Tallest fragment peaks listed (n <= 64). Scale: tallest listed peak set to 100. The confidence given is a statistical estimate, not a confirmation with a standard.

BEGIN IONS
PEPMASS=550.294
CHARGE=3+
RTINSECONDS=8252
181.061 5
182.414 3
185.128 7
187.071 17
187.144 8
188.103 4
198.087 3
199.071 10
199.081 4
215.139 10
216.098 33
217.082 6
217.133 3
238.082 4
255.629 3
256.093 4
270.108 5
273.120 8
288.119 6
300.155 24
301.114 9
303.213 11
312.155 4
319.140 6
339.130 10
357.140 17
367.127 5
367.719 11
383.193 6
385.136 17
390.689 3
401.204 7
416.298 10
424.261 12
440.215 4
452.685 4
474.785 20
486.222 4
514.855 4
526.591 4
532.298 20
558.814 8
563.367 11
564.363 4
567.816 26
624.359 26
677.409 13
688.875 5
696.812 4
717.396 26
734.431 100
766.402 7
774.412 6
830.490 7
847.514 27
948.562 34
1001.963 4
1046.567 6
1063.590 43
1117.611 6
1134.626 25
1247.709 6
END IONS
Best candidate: TNGELADTLGNFIKR
Est. probability: 99%
Modifications: none | Formula: C71H117N21O24 | Matched intensity: 85% | Cleavages seen: 13 of 14 | Precursor neutral mass: 1647.860 Da
Assigned peaks:
| m/z | ion |
|---|---|
| 734.43 | y6 |
| 1063.59 | y9 |
| 948.56 | y8 |
| 216.10 | b2 |
| 847.51 | y7 |
| 624.36 | y11++ |
| 717.40 | y13++ |
| 567.82 | y10++ |
| 1134.63 | y10 |
| 300.16 | internal GEL |
| 532.30 | y9++ |
| 474.79 | y8++ |
| 187.07 | internal GE |
| 385.14 | b4-NH3 |
| 677.41 | y5 |
| 424.26 | y7++ |
| 367.72 | y6++ |
| 563.37 | y4 |
| 303.21 | y2 |
| 416.30 | y3 |
| 215.14 | internal TL |
| 199.07 | b2-NH3 |
| 301.11 | internal NGE |
| 273.12 | b3 |
| 558.81 | y10-H2O++ |
| 187.14 | internal TL-CO |
| 401.20 | internal LADT |
| 185.13 | internal LA |
| 830.49 | y7-NH3 |
| 774.41 | y14++ |
| 319.14 | internal GNF |
| 288.12 | internal ADT |
| 1247.71 | y11 |
| 1046.57 | y9-NH3 |
| 217.08 | internal DT |
| 688.88 | y12++ |
| 270.11 | internal ADT-H2O |
| 188.10 | a2 |
| 256.09 | b3-NH3 |
| 198.09 | b2-H2O |

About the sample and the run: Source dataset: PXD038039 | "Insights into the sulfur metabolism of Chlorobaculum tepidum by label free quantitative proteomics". The sample was obtained from Chlorobaculum tepidum TLS. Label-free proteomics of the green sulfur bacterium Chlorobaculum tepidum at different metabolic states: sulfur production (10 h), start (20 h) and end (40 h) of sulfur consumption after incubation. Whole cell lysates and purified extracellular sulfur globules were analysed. Experimental condition: material: whole cell lysate; time: 40 hours post incubation. Digestion protease: trypsin. Fragmentation technique: HCD.